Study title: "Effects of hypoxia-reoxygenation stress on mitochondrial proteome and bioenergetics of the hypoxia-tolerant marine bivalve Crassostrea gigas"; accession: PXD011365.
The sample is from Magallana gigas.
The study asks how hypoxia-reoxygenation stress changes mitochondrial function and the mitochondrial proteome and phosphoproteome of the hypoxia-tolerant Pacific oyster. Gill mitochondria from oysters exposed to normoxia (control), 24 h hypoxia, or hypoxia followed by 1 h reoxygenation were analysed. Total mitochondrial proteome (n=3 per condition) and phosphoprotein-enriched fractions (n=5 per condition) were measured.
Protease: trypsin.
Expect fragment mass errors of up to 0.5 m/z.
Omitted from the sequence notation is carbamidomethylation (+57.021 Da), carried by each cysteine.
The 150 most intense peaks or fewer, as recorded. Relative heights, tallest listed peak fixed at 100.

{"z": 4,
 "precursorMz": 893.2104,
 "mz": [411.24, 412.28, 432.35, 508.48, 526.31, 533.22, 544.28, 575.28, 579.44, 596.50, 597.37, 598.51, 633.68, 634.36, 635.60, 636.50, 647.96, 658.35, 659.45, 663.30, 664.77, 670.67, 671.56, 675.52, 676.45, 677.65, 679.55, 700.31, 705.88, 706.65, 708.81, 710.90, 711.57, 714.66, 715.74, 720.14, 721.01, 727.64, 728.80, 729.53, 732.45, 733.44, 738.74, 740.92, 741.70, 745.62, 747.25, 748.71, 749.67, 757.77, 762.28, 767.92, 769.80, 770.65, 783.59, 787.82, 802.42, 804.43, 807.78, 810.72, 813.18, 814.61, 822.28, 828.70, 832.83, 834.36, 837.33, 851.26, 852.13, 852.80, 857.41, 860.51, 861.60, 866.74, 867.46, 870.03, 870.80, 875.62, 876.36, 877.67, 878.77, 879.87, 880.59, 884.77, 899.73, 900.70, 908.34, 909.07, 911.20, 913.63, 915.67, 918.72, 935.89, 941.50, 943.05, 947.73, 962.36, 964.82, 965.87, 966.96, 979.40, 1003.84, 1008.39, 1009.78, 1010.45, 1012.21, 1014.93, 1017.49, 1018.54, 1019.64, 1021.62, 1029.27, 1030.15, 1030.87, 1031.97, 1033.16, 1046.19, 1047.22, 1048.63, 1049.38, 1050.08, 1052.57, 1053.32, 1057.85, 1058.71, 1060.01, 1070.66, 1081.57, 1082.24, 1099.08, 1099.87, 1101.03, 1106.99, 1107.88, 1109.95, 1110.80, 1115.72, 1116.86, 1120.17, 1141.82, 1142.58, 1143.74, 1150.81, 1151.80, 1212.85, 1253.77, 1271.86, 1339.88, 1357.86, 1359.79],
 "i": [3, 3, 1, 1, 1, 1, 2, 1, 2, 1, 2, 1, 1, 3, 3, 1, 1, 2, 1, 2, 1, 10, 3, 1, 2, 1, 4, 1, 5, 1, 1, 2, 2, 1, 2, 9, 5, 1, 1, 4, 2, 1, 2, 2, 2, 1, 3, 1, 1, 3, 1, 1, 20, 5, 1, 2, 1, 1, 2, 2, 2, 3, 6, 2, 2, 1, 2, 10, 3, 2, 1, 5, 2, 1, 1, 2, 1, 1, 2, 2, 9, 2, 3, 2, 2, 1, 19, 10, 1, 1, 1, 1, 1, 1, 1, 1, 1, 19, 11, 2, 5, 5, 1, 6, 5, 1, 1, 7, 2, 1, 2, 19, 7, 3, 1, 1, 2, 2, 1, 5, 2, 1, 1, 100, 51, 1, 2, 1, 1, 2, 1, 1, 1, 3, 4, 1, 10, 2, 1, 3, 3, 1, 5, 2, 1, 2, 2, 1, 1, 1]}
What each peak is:
  769.80 y14++
  851.26 y15++ +Y
  908.34 y16++ +N
  964.82 y17++ +L
  1029.27 y18++ +E
  1057.85 y19++ +G
  1150.81 y21++ +SV
  1115.72 y31+++
  732.45 b7
  860.51 b8 +K
  1070.66 b10 +PL
  878.77 b17++
  720.14 b14-H2O++
  733.44 b7 iso1
  861.60 b8 iso1
Match: LLTSEMGKPLAESVGELNYGAGFLELFAEEAKR
Certainty: 99%
Mods: none
Elemental formula: C160H253N39O51S
Monoisotopic mass: 3568.8123 Da
Error: +0.0 ppm
Intensity explained: 41%
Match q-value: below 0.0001
Precursor neutral mass: 3568.812 Da
Residues the ladder does not order: T3-G7, P9-L10, A11-E12, S13-V14, G20-R33